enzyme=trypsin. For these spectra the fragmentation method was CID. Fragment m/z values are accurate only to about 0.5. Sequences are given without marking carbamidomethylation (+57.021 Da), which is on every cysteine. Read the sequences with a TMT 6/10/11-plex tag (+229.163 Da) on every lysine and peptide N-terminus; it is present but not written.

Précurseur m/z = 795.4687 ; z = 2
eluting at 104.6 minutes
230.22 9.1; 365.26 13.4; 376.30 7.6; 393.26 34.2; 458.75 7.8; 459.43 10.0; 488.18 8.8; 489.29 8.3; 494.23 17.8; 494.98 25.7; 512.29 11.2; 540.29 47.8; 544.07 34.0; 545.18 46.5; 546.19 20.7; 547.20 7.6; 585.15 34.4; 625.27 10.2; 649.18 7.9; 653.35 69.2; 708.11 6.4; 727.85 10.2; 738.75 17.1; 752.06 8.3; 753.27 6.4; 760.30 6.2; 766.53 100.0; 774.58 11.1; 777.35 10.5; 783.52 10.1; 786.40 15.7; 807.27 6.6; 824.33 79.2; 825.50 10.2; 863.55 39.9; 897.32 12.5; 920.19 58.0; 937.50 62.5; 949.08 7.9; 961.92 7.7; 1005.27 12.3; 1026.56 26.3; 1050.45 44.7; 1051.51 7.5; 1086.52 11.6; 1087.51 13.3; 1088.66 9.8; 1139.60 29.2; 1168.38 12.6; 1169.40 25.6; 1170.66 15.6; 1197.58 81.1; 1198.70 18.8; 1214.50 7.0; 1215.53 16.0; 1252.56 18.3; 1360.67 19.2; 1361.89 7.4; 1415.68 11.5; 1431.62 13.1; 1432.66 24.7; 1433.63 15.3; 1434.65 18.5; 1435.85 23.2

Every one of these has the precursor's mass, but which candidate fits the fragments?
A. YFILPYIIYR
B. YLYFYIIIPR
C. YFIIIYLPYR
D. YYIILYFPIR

(A)

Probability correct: 0.99
Peaks accounted for: 365.26 a(1); 393.26 b(1); 512.29 a(2); 540.29 b(2); 625.27 a(3); 653.35 b(3); 766.53 b(4); 786.40 precursor-18^2; 807.27 y(6)-17; 824.33 y(6); 825.50 y(6) M+1; 863.55 b(5); 937.50 y(7); 1026.56 b(6); 1050.45 y(8); 1051.51 y(8) M+1; 1139.60 b(7); 1197.58 y(9); 1198.70 y(9) M+1; 1252.56 b(8); 1415.68 b(9)